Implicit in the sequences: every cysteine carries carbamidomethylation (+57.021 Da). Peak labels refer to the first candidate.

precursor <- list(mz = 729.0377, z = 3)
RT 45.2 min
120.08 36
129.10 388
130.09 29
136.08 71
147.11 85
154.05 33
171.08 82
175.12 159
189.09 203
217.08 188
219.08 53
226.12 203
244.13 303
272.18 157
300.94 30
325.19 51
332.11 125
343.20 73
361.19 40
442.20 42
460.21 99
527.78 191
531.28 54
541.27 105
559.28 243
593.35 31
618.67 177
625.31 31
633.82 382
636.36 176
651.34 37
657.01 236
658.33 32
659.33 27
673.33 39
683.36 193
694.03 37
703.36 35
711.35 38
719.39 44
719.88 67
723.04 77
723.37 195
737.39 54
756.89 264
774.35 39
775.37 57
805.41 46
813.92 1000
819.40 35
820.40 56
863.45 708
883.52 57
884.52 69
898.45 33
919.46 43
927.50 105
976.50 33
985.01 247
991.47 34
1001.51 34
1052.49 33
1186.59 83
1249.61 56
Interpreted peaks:
175.12,y1 +R
636.36,y5
898.45,y7 +FD
527.78,y8++ +R
633.82,y10++ +PD
683.36,y11++ +V
756.89,y12++ +F
813.92,y13++ +N
863.45,y14++ +V
927.50,y15++ +K
618.67,y15+++
985.01,y16++ +D
657.01,y16+++
217.08,b2 +SE
332.11,b3 +D
460.21,b4 +K
559.28,b5 +V
673.33,b6 +N
820.40,b7 +F
919.46,b8 +V
775.37,b13++
1249.61,y10-NH3
625.31,y10-NH3++
805.41,y13-NH3++
976.50,y16-NH3++
442.20,b4-H2O
541.27,b5-H2O
189.09,a2
531.28,a5
723.04,precursor-H2O+++
723.37,precursor-NH3+++
244.13,internal-DK
343.20,internal-DKV
361.19,internal-VNF
120.08,immonium F
136.08,immonium Y
Suggested sequence: SEDKVNFVPDRFDAQYVR [very high, 99%]
Modified residues: none
Theoretical neutral mass: 2184.0600 Da
Precursor mass error: +14.3 ppm
Backbone bonds with an ion: 11 of 17
Source protein: Valine--tRNA ligase (valS, A0A291C1F8)
Order not shown by the fragments: S1-E2, P9-D10, F12-D13, A14-V17

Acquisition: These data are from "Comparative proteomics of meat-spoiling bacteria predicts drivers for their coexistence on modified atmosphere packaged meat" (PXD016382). Sample conditions: material: bacterial cells; medium: meat simulation medium; time: exponential growth phase. Digested with trypsin. Mass spectrometer: Q Exactive HF-X. Fragmentation method: HCD.